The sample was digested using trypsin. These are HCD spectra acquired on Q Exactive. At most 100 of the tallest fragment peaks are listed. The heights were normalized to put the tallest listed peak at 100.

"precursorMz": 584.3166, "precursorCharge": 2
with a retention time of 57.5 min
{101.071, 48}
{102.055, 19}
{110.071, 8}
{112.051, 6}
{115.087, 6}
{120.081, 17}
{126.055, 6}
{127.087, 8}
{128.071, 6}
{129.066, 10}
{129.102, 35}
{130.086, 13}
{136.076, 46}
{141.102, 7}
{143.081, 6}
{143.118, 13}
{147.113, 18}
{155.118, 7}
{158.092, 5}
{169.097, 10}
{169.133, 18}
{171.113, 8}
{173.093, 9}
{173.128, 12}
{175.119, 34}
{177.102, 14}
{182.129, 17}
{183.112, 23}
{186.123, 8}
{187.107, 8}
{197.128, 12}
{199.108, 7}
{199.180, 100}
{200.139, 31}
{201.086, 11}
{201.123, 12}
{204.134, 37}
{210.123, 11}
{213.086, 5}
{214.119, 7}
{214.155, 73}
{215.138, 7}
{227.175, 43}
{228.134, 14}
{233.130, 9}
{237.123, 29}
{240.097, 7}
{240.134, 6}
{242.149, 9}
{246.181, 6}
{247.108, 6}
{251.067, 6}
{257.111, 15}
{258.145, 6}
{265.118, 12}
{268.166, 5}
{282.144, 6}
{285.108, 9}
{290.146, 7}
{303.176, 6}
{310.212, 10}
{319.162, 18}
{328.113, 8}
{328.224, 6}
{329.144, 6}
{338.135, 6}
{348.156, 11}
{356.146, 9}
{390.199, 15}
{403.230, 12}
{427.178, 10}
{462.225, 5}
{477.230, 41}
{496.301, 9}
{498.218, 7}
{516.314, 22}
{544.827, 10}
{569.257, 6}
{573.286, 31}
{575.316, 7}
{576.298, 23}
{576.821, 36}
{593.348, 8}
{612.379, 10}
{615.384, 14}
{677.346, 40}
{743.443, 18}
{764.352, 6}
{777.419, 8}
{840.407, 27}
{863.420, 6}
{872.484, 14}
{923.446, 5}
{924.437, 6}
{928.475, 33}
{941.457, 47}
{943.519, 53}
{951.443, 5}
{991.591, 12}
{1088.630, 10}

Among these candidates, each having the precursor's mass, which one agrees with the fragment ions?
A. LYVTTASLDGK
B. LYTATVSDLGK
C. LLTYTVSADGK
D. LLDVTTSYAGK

C

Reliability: confident, 99%
Explained peaks:
mz,ion
147.113,y1
204.134,y2
319.162,y3
390.199,y4
477.230,y5
576.298,y6
677.346,y7
840.407,y8
941.457,y9
227.175,b2
328.224,b3
129.102,y1-H2O
130.086,y1-NH3
186.123,y2-H2O
187.107,y2-NH3
923.446,y9-H2O
924.437,y9-NH3
462.225,y9-H2O++
310.212,b3-H2O
199.180,a2
575.316,parent-H2O++
240.134,VSA-H2O internal
258.145,VSA internal
136.076,Imm-Y